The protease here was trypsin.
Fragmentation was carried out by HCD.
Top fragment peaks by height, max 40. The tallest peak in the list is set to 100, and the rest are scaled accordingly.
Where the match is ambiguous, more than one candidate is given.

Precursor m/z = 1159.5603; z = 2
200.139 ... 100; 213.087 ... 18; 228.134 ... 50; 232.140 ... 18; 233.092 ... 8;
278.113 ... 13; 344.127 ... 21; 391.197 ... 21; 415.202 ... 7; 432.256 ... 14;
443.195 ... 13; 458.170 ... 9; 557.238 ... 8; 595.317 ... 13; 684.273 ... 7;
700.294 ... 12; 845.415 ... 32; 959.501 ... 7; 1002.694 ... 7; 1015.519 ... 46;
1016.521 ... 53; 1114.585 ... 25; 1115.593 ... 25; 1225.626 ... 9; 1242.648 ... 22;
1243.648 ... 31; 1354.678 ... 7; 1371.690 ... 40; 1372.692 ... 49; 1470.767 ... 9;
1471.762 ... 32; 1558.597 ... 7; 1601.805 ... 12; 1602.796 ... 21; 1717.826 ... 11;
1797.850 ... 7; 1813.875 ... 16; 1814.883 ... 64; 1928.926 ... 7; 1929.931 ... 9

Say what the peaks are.
232.140,y2
432.256,y4
595.317,y5
845.415,y7
1015.519,y9
1114.585,y10
1242.648,y11
1371.690,y12
1470.767,y13
1601.805,y14
1813.875,y16
228.134,b2
391.197,b3
1225.626,y11-17
700.294,b6-17
200.139,a2
213.087,internal PD
278.113,internal YN
344.127,internal PDM
443.195,internal PDMV
458.170,internal NPDM
1016.521,y9 M+1
1115.593,y10 M+1
1243.648,y11 M+1
1372.692,y12 M+1
1602.796,y14 M+1

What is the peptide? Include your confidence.
NIYNPDMVEQVGISYYSIGR (prob. 99%)

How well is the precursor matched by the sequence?
With a calculated m/z of 1159.5597, the error comes to +0.5 ppm.

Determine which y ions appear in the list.
y2, y4, y5, y7, y9, y10, y11, y12, y13, y14 and y16.

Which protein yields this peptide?
UDP-glucose 6-dehydrogenase (CT1177, Q8KD77), residues 420 to 439.

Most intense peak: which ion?
mz=200.139; ion=a2; description=the first 2 residues (NI), charge 1+, minus CO